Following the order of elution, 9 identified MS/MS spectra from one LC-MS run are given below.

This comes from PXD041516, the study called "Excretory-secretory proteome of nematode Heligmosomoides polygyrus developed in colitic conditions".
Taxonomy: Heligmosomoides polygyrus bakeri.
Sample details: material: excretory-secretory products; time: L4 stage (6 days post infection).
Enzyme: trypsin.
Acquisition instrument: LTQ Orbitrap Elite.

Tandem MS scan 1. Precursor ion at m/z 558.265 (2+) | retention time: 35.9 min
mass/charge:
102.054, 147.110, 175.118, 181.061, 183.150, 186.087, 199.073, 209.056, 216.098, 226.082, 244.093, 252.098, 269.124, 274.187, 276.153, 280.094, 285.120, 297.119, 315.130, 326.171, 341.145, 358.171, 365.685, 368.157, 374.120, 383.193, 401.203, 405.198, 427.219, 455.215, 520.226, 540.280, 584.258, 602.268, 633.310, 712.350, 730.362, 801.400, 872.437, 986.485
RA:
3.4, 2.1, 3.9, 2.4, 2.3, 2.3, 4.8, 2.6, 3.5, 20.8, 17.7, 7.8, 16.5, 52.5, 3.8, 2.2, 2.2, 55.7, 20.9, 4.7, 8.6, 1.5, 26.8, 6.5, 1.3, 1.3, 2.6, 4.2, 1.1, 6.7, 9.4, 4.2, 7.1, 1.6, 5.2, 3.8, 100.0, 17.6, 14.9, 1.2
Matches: {"ENAAPLDEEK": 0.99}
Modifications: none; Protein match: Carboxylic ester hydrolase (ACE-1, F6LW93); Order not shown by the fragments: E9-K10
Peak identities:
a1 102.054
NA internal 186.087
a2 216.098
b2-18 226.082
b2 244.093
y2 276.153
b3-18 297.119
b3 315.130
PLD internal 326.171
y6^2+ 365.685
b4-18 368.157
DEE internal 374.120
y7^2+ 401.203
y3 405.198
PLDE internal 455.215
y4 520.226
PLDEE internal 584.258
y5 633.310
y6-18 712.350
y6 730.362
y7 801.400
y8 872.437
y9 986.485

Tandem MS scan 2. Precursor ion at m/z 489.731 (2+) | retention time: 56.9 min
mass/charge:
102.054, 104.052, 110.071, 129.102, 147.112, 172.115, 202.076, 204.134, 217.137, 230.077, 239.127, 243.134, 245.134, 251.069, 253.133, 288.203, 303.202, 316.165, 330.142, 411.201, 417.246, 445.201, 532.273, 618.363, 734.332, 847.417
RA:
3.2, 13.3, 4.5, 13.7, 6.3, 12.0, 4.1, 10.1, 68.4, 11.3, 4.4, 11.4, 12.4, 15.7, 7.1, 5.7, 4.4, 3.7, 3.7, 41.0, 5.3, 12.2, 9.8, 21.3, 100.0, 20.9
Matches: {"MLSDDELR": 0.99}
Modifications: none; Protein match: Tyrosinase_Cu-bd domain-containing protein (HPBE_LOCUS23943, A0A183GMM4); Order not shown by the fragments: S3-D4, L7-R8
Peak identities:
E immonium 102.054
M immonium 104.052
a2 217.137
EL internal 243.134
b2 245.134
y2 288.203
y3 417.246
y4 532.273
y6 734.332
y7 847.417

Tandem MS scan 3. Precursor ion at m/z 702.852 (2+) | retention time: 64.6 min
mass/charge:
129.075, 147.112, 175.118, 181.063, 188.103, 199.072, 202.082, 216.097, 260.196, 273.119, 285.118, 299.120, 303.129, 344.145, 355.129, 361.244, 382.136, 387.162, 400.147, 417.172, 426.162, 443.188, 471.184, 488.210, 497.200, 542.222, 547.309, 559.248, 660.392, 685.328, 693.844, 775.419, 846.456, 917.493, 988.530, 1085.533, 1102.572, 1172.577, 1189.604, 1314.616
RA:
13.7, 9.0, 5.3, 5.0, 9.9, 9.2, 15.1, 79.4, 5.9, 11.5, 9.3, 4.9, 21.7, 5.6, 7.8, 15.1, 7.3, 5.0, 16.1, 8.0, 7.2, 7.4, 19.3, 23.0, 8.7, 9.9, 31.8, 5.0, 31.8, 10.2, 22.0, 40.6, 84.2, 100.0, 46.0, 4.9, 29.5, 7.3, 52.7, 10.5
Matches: {"TNSNAAADIGETIK": 0.99}
Modifications: none; Protein match: Venom allergen/ancylostoma secreted protein-like 14 (G4XWY2); Order not shown by the fragments: T1-N2, G10-E11
Peak identities:
y1 147.112
a2 188.103
b2-17 199.072
NS internal 202.082
b2 216.097
y2 260.196
SNA internal 273.119
b3-18 285.118
b3 303.129
y3 361.244
NSNA internal 387.162
b4-17 400.147
b4 417.172
b5-17 471.184
b5 488.210
b6-17 542.222
y5 547.309
b6 559.248
y6 660.392
prec-18^2+ 693.844
y7 775.419
y8 846.456
y9 917.493
y10 988.530
y11 1102.572
y12-17 1172.577
y12 1189.604

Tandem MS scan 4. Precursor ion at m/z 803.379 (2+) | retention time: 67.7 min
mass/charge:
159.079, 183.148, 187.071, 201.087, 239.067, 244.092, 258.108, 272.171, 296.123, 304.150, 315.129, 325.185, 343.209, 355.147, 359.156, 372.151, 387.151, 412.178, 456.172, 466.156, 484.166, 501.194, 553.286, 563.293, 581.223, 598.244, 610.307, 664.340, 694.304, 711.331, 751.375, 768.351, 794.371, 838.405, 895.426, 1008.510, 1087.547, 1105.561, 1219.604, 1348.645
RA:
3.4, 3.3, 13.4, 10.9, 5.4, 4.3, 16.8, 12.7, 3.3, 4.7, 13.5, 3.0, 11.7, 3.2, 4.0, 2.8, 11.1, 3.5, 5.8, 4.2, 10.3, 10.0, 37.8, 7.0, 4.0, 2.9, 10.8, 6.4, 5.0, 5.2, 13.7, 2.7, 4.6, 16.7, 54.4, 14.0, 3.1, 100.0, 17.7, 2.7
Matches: {"GEAENPLGSSTGYAPR": 0.99}
Modifications: none; Protein match: SCP domain-containing protein (HPBE_LOCUS23390, A0A183GL21); Order not shown by the fragments: G1-E2, G12-Y13, P15-R16
Peak identities:
b2 187.071
EA internal 201.087
EN internal 244.092
b3 258.108
y2 272.171
AEN internal 315.129
NPL internal 325.185
y3 343.209
a4 359.156
b4 387.151
b5-17 484.166
b5 501.194
y11^2+ 553.286
y5 563.293
b6-17 581.223
b6 598.244
y12^2+ 610.307
y6 664.340
b7-17 694.304
b7 711.331
y7 751.375
b8 768.351
prec-18^2+ 794.371
y8 838.405
y9 895.426
y10 1008.510
y11-18 1087.547
y11 1105.561
y12 1219.604
y13 1348.645

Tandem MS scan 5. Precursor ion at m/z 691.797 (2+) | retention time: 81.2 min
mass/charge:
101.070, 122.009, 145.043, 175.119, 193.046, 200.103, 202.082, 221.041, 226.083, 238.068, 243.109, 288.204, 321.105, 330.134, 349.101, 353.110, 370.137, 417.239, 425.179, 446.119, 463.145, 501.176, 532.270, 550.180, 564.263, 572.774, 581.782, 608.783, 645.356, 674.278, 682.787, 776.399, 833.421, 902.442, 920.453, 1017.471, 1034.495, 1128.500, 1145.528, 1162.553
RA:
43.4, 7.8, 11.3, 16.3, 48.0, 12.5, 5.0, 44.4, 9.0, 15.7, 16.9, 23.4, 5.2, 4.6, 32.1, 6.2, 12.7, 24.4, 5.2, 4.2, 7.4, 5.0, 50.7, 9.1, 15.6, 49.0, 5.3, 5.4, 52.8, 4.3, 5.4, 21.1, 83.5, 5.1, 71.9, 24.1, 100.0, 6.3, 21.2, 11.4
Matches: {"C[+45.9877]AQNSGMIDELR": 0.99}
Modifications: methylthio (MMTS) blocking on C1; Protein match: SCP domain-containing protein (HPBE_LOCUS18984, A0A183GAE5); Order not shown by the fragments: C1-A2, D9-E10
Peak identities:
Q immonium 101.070
a1 122.009
y1 175.119
a2 193.046
AQ internal 200.103
NS internal 202.082
b2 221.041
QN internal 243.109
y2 288.204
a3 321.105
b3 349.101
b4-17 446.119
b4 463.145
y4 532.270
b5 550.180
y10-18^2+ 572.774
y10^2+ 581.782
y11-17^2+ 608.783
y5 645.356
prec-18^2+ 682.787
y6 776.399
y7 833.421
y8-18 902.442
y8 920.453
y9-17 1017.471
y9 1034.495
y10-17 1145.528
y10 1162.553

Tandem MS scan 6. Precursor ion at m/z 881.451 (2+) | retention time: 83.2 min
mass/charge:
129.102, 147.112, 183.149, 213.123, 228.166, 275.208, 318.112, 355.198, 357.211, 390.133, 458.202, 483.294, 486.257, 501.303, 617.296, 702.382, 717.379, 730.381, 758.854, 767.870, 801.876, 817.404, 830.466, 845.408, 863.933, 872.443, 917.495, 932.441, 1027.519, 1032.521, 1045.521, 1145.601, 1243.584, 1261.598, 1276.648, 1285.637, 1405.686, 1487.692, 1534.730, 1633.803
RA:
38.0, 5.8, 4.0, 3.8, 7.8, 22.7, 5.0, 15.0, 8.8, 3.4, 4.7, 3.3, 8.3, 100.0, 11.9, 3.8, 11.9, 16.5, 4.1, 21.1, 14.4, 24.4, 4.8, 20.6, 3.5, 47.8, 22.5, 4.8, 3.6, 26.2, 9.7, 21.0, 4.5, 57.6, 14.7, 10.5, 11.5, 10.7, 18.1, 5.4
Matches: {"KVEEMIDSITDPEKK": 0.99}
Modifications: none; Protein match: F-BAR domain-containing protein (HPBE_LOCUS9834, A0A3P7ZEG5); Order not shown by the fragments: T10-D11, P12-E13
Peak identities:
y1-18 129.102
y1 147.112
y2 275.208
PEK internal 355.198
b3 357.211
EEM internal 390.133
y4-18 483.294
b4 486.257
y4 501.303
b5 617.296
a6 702.382
y6 717.379
b6 730.381
y13^2+ 767.870
y14^2+ 817.404
y7 830.466
b7 845.408
prec-18^2+ 872.443
y8 917.495
b8 932.441
b9-18 1027.519
y9 1032.521
b9 1045.521
y10 1145.601
b11-18 1243.584
b11 1261.598
y11 1276.648
y12 1405.686
b13 1487.692
y13 1534.730
y14 1633.803

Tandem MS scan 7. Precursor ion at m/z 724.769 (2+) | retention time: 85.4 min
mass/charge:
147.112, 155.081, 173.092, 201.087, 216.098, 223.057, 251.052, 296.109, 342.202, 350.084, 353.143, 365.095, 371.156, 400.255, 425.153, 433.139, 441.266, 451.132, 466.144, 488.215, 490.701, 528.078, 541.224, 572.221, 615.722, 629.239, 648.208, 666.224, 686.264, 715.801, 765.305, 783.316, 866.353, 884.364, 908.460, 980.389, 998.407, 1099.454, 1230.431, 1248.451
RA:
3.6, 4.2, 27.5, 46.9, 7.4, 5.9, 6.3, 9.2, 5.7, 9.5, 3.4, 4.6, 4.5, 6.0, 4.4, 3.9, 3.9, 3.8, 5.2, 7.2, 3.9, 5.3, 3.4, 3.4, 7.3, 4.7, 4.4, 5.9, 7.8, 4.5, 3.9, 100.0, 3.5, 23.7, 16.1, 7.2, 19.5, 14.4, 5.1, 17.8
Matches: {"AEC[+45.9877]TNTPGGFEC[+45.9877]K": 0.99}
Modifications: methylthio (MMTS) blocking on C3 and methylthio (MMTS) blocking on C12; Protein match: EGF-like domain-containing protein (HPBE_LOCUS13055, A0A3P7Z4N2); Order not shown by the fragments: A1-E2
Peak identities:
y1 147.112
PG internal 155.081
a2 173.092
b2 201.087
TN internal 216.098
C[+45.9877]T-28 internal 223.057
C[+45.9877]T internal 251.052
y2 296.109
b3 350.084
C[+45.9877]TN internal 365.095
y3 425.153
b4 451.132
C[+45.9877]TNT internal 466.144
PGGFE internal 488.215
y9-18^2+ 490.701
y10-18^2+ 541.224
y4 572.221
y11-18^2+ 615.722
y5 629.239
b6-18 648.208
b6 666.224
y6 686.264
y7-18 765.305
y7 783.316
y8-18 866.353
y8 884.364
y9-18 980.389
y9 998.407
y10 1099.454
y11-18 1230.431
y11 1248.451

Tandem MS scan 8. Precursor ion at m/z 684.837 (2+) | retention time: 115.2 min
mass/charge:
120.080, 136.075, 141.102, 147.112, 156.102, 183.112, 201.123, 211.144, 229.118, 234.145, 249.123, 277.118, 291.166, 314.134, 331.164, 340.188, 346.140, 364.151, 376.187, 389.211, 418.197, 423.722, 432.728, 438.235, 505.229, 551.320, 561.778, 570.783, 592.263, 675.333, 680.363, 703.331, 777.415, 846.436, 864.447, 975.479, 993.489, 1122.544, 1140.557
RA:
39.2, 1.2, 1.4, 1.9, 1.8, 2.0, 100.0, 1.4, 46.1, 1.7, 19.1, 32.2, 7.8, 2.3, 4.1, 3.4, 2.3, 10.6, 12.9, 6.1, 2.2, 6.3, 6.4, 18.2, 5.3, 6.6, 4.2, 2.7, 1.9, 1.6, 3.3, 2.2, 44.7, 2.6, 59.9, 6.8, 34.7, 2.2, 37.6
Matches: {"DIFESPEIFGSK": 0.99}
Modifications: none; Protein match: Neprilysin (HPBE_LOCUS16585, A0A183G4V6); Order not shown by the fragments: D1-I2
Peak identities:
F immonium 120.080
y1 147.112
a2 201.123
b2 229.118
y2 234.145
FE-28 internal 249.123
FE internal 277.118
y3 291.166
ESP internal 314.134
PEI internal 340.188
FES-18 internal 346.140
FES internal 364.151
b3 376.187
y7^2+ 389.211
y8-18^2+ 423.722
y8^2+ 432.728
y4 438.235
b4 505.229
y5 551.320
y10-18^2+ 561.778
y10^2+ 570.783
b5 592.263
y6 680.363
y7 777.415
y8-18 846.436
y8 864.447
y9-18 975.479
y9 993.489
y10-18 1122.544
y10 1140.557

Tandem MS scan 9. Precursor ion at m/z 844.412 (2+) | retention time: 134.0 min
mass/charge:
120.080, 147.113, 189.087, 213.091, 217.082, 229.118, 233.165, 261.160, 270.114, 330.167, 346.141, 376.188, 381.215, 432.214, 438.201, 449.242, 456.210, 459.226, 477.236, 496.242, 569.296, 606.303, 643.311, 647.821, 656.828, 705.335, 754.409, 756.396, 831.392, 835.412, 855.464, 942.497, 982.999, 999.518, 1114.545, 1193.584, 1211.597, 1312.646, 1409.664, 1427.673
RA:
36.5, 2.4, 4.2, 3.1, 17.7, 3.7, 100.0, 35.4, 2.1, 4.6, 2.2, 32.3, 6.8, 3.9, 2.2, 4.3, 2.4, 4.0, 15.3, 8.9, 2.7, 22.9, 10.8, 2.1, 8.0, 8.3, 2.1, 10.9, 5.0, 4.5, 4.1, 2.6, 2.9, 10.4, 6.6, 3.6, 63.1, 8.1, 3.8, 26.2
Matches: {"FIDTPDGSVLFDFSK": 0.99}
Modifications: none; Protein match: Glucose-6-phosphate isomerase (HPBE_LOCUS20202, A0A3P8AVX7); Order not shown by the fragments: F1-I2, F13-S14
Peak identities:
F immonium 120.080
y1 147.113
DT-28 internal 189.087
DT internal 217.082
ID internal 229.118
a2 233.165
b2 261.160
IDT internal 330.167
b3 376.188
y3 381.215
a4 449.242
PDGSV internal 456.210
b4-18 459.226
b4 477.236
y4 496.242
PDGSVL internal 569.296
y11^2+ 606.303
y5 643.311
y12-18^2+ 647.821
y12^2+ 656.828
y13-18^2+ 705.335
y6 756.396
prec-18^2+ 835.412
y7 855.464
y8 942.497
y9 999.518
y10 1114.545
y11-18 1193.584
y11 1211.597
y12 1312.646
y13-18 1409.664
y13 1427.673